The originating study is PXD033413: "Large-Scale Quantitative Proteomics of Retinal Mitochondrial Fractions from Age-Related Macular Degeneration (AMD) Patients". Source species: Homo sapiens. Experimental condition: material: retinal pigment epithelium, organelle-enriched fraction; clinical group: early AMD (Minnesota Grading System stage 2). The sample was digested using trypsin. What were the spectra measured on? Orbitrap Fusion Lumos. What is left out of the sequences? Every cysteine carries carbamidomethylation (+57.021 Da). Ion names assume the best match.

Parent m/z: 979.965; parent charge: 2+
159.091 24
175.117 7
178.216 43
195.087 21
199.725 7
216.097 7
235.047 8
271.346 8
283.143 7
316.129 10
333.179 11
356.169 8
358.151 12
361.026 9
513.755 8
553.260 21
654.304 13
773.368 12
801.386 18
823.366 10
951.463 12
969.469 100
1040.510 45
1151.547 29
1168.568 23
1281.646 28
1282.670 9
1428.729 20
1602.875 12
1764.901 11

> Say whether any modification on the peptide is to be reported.
No, none.

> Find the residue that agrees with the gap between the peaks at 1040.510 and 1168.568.
Subtraction gives 128.058, which matches the residue mass of glutamine (Q) (128.059).

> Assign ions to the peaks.
333.18 is y3, 553.26 is y5, 654.30 is y6, 801.39 is y7, 969.47 is y9, 1040.51 is y10, 1168.57 is y11, 1281.65 is y12, 1428.73 is y13, 951.46 is y17++, 216.10 is b3, 1151.55 is y11-NH3, 773.37 is b7-H2O, 316.13 is int(WE), 159.09 is immonium W

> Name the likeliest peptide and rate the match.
{"GGTWEFLQAPAFTGYGEK": 0.99}

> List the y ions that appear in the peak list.
y3, y5, y6, y7, y9, y10, y11, y12, y13 and y17.

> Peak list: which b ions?
b3.

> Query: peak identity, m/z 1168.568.
Identity of m/z 1168.568: y11 - the last 11 residues (QAPAFTGYGEK), charge 1+.